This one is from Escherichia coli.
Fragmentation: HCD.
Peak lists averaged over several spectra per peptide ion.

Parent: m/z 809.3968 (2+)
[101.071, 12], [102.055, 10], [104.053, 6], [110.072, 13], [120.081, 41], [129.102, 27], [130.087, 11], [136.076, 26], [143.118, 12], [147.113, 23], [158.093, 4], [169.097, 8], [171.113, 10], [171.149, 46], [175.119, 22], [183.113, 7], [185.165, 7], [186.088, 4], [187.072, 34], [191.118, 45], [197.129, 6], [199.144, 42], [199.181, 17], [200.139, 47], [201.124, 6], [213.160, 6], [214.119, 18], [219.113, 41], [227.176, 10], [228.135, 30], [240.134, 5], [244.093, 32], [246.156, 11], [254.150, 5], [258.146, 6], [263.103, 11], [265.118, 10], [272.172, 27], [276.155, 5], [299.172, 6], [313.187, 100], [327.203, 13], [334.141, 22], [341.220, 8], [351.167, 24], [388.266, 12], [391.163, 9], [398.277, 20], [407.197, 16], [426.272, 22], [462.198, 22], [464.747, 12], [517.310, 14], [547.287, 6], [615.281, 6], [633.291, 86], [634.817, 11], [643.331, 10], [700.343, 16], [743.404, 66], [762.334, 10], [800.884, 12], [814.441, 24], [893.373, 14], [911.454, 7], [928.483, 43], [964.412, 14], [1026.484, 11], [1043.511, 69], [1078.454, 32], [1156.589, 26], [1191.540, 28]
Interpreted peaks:
313.19  b3
633.29  y5
171.15  a2
199.14  b2
129.10  y1-H2O
147.11  y1
426.27  b4
398.28  a4
407.20  y3
964.41  y8
893.37  y7
327.20  internal VNI
800.88  prec-NH3++
130.09  y1-NH3
102.06  E immonium
762.33  y6
341.22  internal NII
258.15  y2-H2O
615.28  y5-H2O
104.05  M immonium
276.16  y2
Leading candidate: VVNIIN[Deamidated]AMEPEMEK
How sure: about even
Alternatives: VVN[Deamidated]IINAMEPEMEK, about even
Same sequence; the site is what is uncertain.
Organism: Escherichia coli